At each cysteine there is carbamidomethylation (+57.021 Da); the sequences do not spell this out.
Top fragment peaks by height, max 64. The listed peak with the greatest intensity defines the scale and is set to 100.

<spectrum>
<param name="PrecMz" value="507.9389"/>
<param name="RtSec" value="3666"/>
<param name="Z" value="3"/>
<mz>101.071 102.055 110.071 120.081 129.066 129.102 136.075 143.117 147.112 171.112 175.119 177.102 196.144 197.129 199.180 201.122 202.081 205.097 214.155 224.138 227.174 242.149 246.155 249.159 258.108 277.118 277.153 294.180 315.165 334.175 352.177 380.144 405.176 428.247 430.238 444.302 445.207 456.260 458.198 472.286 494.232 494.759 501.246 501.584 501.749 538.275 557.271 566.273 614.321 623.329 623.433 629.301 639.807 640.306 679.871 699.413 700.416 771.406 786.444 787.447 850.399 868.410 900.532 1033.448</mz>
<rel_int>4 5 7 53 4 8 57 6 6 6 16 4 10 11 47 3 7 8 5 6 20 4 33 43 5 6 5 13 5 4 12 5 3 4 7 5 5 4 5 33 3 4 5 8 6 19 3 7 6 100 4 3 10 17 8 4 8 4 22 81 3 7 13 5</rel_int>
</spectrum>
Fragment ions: y1 +R 175.119, y3 +IR 444.302, y8 2+ 430.238, y9 2+ +E 494.759, y10 2+ +S 538.275, y12 2+ +GL 623.329, y13 2+ +I 679.871, b2 +YI 277.153, b3 +G 334.175, y7-NH3 771.406, y12-H2O 2+ 614.321, a2 249.159, AAD internal 258.108, imm(E) 102.055, imm(Y) 136.075
Likeliest peptide: YIGLSEASAADIRR
Conf.: firm
Elemental formula: C65H108N20O22
Calculated monoisotopic mass: 1520.7947 Da
Precursor mass error: +0.1 ppm
Share of listed intensity explained: 34%
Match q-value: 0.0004

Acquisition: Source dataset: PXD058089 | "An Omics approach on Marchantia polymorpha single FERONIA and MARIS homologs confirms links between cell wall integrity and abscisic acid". Sample: Marchantia polymorpha. Experimental condition: run type: fraction series; material: thallus with rhizoids; pooled conditions: Tak-1, Tak-2, Mpfer-1, Mpmri-1; extract: strong cation exchange fractionation; fraction: SCX fraction 8. The protease here was trypsin. Instrument used: Q Exactive Plus. Fragmentation used: HCD.